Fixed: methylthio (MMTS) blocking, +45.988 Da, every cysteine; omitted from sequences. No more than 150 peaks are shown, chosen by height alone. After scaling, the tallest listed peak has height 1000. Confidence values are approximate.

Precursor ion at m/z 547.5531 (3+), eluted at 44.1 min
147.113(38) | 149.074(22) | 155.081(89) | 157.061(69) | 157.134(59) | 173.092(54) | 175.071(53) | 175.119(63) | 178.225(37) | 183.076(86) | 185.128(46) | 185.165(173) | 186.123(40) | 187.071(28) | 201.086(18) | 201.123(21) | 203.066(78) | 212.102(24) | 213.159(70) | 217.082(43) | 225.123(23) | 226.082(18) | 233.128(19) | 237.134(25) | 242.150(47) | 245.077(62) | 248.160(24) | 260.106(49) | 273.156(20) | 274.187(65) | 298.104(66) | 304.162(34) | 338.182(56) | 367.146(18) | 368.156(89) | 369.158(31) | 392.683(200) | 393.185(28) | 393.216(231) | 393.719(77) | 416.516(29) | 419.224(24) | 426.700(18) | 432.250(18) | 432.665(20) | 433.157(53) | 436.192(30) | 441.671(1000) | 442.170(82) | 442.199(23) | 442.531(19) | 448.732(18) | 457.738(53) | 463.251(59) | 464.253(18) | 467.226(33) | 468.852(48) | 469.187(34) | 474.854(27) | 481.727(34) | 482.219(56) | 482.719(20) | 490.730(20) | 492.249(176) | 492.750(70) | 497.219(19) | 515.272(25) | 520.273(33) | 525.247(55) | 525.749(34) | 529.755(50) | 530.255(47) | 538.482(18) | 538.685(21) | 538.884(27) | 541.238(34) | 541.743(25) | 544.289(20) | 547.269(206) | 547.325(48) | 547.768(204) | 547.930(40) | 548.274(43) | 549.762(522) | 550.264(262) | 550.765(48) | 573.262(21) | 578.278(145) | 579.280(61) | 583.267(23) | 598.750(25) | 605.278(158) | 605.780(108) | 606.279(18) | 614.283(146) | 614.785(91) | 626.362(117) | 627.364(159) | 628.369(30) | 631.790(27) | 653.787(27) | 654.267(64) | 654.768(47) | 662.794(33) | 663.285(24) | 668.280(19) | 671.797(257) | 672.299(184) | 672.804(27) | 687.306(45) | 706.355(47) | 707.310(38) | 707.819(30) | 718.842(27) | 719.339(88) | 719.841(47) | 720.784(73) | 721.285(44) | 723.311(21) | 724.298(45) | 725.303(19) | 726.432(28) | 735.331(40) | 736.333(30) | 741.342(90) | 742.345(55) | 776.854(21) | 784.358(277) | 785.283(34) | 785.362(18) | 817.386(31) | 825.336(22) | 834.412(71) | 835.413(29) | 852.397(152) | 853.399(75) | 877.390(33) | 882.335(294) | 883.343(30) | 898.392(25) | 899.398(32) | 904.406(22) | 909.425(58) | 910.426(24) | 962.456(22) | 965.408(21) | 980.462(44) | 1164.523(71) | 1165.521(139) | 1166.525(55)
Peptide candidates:
1) EADEDS[Phospho]EPEREVR - 99%
Calculated mass: 1639.6363 Da
Intensity explained: 28%
Bonds covered: 7 of 12
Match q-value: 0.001
Source protein: Ubiquitin carboxyl-terminal hydrolase 39 (Usp39, Q3TIX9)
Protein positions: 76-88
Species: Mus musculus
Neutral mass: 1639.637 Da
Marked peaks:
173.092 a2
175.119 y1
183.076 b2-H2O
201.086 b2
274.187 y2
298.104 b3-H2O
393.216 y6++
393.719 y6++ 13C
448.732 y7-H2O++
457.738 y7++
492.249 y8-H3PO4++
492.750 y8-H3PO4++ 13C
541.238 y8++
541.743 y8++ 13C
549.762 y9-H3PO4++
550.264 y9-H3PO4++ 13C
550.765 y9-H3PO4++ 13C2
598.750 y9++
614.283 y10-H3PO4++
614.785 y10-H3PO4++ 13C
654.267 y10-H2O++
654.768 y10-H2O++ 13C
671.797 y11-H3PO4++
672.299 y11-H3PO4++ 13C
672.804 y11-H3PO4++ 13C2
707.310 y12-H3PO4++
720.784 y11++
721.285 y11++ 13C

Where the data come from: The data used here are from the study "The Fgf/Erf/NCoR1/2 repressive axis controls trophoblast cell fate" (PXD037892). Sample source (organism): Mus musculus. The study asks how Fgf/Erk signalling inhibition in mouse trophoblast stem cells turns the repressor Erf into a partner of the NCoR1/2 co-repressor complex to drive differentiation. Flag-tagged Erf or Tbl1x was pulled down from nuclear extracts of PD0325901-treated cells and interactors were identified by mass spectrometry. These two runs are Tbl1x-3xFlag pull-downs after PD treatment. Experimental condition: strain: TSGFP trophoblast stem cell line; material: trophoblast stem cells; genotype: Tbl1x-3xFlag overexpression; treatment: PD0325901; dose: 3 µM; extract: anti-FLAG co-immunoprecipitation of nuclear extract, on-bead digest; method: Orbitrap Fusion Lumos. Peptides were produced with trypsin as the protease. Peptide fragmentation: HCD.